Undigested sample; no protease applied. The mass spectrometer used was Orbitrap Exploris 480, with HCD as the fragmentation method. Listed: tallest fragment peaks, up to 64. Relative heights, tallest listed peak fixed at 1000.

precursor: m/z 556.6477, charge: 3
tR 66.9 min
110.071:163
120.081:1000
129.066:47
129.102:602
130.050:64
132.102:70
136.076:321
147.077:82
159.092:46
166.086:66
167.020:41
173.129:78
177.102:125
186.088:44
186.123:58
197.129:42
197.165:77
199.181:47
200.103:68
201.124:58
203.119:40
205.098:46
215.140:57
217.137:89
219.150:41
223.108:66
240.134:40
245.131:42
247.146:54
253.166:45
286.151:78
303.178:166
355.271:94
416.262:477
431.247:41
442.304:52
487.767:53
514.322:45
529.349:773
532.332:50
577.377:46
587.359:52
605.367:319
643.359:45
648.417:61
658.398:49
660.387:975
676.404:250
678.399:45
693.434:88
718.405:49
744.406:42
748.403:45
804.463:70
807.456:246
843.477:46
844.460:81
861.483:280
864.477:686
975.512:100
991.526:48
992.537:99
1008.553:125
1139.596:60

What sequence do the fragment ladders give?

The precursor ion (m/z 556.6477, charge 3+) has a neutral mass of 1666.921 Da.

y ions, from the C-terminus, starting at water plus a proton (19.018):
y1 147.077: +128.059 = Q
y2 303.178: +156.101 = R
y3 416.262: +113.084 = L/I
y4 529.349: +113.087 = L/I
y5 660.387: +131.038 = M
y6 807.456: +147.069 = F
y7 864.477: +57.021 = G
y8 992.537: +128.060 = Q
Step from the last y ion to MH+: 675.39 = a stretch of undetermined residues

Series: b; read from: N-terminus; start: a proton (1.007):
b? 355.271: +354.264 = a stretch of undetermined residues
b? 442.304: +87.033 = S
b? 605.367: +163.063 = Y
b? 676.404: +71.037 = A
b? 804.463: +128.059 = Q
b? 861.483: +57.020 = G
b? 1008.553: +147.070 = F
b? 1139.596: +131.043 = M

These steps get as far as [354.264 Da]SYAQGFMLLRQ, leaving the gaps open. Any L could be I.

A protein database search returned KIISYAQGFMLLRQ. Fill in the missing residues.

The gap of 354.264 is KII, calculated 354.263.
Peptide mass: 1666.923 Da (calculated).

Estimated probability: 0.99
Peaks accounted for: imm(F) 120.081 | y1-H2O 129.066 | y1-NH3 130.050 | imm(Y) 136.076 | y1 147.077 | int(IS-CO) 173.129 | int(GF-CO) 177.102 | int(QG) 186.088 | int(AQ) 200.103 | int(IS) 201.124 | int(GF) 205.098 | int(ML-CO) 217.137 | int(ML) 245.131 | y2-NH3 286.151 | y2 303.178 | b3 355.271 | y3 416.262 | b8++ 431.247 | b4 442.304 | y4 529.349 | b5-H2O 587.359 | b5 605.367 | y5-NH3 643.359 | b6-H2O 658.398 | y5 660.387 | b6 676.404 | b7 804.463 | y6 807.456 | b8-H2O 843.477 | b8-NH3 844.460 | b8 861.483 | y7 864.477 | y8-NH3 975.512 | b9-NH3 991.526 | y8 992.537 | b9 1008.553 | b10 1139.596